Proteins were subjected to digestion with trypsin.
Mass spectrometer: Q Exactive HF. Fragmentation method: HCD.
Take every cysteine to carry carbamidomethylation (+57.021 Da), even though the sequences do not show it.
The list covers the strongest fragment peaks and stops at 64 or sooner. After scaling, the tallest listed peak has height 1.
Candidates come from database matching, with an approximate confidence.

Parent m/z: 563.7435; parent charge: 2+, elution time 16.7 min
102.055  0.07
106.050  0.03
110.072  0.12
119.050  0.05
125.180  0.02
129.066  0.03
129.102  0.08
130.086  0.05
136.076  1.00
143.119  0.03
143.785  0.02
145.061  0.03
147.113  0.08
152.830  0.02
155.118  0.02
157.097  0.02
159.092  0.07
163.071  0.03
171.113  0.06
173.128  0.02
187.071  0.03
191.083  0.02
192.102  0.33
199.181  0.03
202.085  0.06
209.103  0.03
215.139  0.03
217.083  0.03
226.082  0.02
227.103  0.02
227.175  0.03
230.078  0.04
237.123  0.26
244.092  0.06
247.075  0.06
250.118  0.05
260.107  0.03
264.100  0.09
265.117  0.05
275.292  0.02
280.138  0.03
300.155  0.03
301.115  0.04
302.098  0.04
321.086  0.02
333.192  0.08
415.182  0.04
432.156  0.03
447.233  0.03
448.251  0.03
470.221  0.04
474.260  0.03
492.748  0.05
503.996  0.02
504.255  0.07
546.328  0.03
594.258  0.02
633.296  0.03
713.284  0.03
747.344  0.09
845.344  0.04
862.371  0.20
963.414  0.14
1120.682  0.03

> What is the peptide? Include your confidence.
YTDNEGNWK (99%)

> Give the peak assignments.
immonium E (102.06), y1-H2O (129.10), y1-NH3 (130.09), immonium Y (136.08), y1 (147.11), immonium W (159.09), int EG (187.07), int TD (217.08), int NE-H2O (226.08), int DN (230.08), a2 (237.12), int NE (244.09), b2 (265.12), int NEG (301.12), y2 (333.19), y3 (447.23), y4 (504.26), y5 (633.30), y6 (747.34), y7-NH3 (845.34), y7 (862.37), y8 (963.41)

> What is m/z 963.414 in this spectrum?
At m/z 963.414 the ion is y8, which denotes the last 8 residues (TDNEGNWK), charge 1+.

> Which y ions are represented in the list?
y1, y2, y3, y4, y5, y6, y7 and y8.

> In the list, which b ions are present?
b2.